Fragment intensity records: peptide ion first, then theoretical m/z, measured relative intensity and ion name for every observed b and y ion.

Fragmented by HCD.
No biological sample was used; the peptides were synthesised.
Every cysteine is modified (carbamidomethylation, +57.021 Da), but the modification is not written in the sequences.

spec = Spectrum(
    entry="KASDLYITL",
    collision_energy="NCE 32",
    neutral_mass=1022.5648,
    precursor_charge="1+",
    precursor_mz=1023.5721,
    mass_to_charge=np.array([287.171, 402.198, 515.282, 678.346, 791.430, 892.477]),
    rel_int=np.array([20, 66, 48, 100, 78, 32]),
    ann=["b3", "b4", "b5", "b6", "b7", "b8"]
)

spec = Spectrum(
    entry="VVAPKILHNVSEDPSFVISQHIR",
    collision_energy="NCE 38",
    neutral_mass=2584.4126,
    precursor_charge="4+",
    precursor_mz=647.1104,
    mass_to_charge=np.array([175.119, 199.144, 270.181, 288.203, 320.680, 425.262, 486.803, 553.320, 592.333, 640.353, 701.888, 753.437, 852.505, 999.573, 1086.605, 1183.658]),
    rel_int=np.array([48, 51, 16, 20, 8, 18, 10, 15, 17, 100, 40, 83, 40, 11, 9, 10]),
    ann=["y1", "b2", "b3", "y2", "y5++", "y3", "b9++", "y4", "y10++", "y5", "b13++", "y6", "y7", "y8", "y9", "y10"]
)

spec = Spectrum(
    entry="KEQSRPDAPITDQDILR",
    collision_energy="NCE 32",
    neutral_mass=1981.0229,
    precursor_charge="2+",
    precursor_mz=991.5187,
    mass_to_charge=np.array([175.119, 288.203, 401.287, 516.314, 612.323, 629.337, 644.373, 669.836, 755.405, 791.379, 841.416, 847.921, 860.447, 862.950, 912.453, 927.471, 1070.584, 1141.621, 1338.665, 1353.701, 1581.750, 1807.918]),
    rel_int=np.array([50, 6, 53, 4, 10, 19, 71, 7, 4, 19, 100, 8, 10, 30, 10, 22, 22, 95, 49, 33, 23, 8]),
    ann=["y1", "y2", "y3", "y4", "b11++", "b5", "y5", "b12++", "y13++", "b14++", "b7", "b15++", "y7", "y15++", "b8", "y16++", "y9", "y10", "b12", "y12", "b14", "b16"]
)

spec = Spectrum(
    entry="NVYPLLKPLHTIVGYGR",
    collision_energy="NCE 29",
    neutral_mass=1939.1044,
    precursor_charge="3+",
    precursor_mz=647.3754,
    mass_to_charge=np.array([175.119, 214.119, 377.182, 451.746, 452.225, 551.294, 556.814, 620.862, 638.874, 664.378, 677.404, 733.946, 765.425, 773.461, 782.472, 854.993, 864.004, 902.484, 1112.621, 1240.716]),
    rel_int=np.array([7, 59, 25, 5, 9, 12, 9, 15, 5, 11, 11, 10, 17, 12, 100, 6, 40, 5, 43, 5]),
    ann=["y1", "b2", "b3", "y8++", "y4", "y5", "y10++", "y11++", "b11++", "y6", "y12++", "y13++", "y7", "b14++", "y14++", "b15++", "y15++", "y8", "y10", "y11"]
)

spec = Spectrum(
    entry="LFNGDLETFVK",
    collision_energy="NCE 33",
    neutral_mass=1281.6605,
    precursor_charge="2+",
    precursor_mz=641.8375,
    mass_to_charge=np.array([147.113, 246.181, 261.160, 368.716, 375.203, 393.250, 432.224, 494.297, 511.761, 547.251, 623.340, 736.424, 851.451, 908.472, 1022.515, 1169.584]),
    rel_int=np.array([15, 13, 43, 1, 4, 19, 2, 34, 1, 2, 21, 28, 11, 44, 100, 16]),
    ann=["y1", "y2", "b2", "y6++", "b3", "y3", "b4", "y4", "y9++", "b5", "y5", "y6", "y7", "y8", "y9", "y10"]
)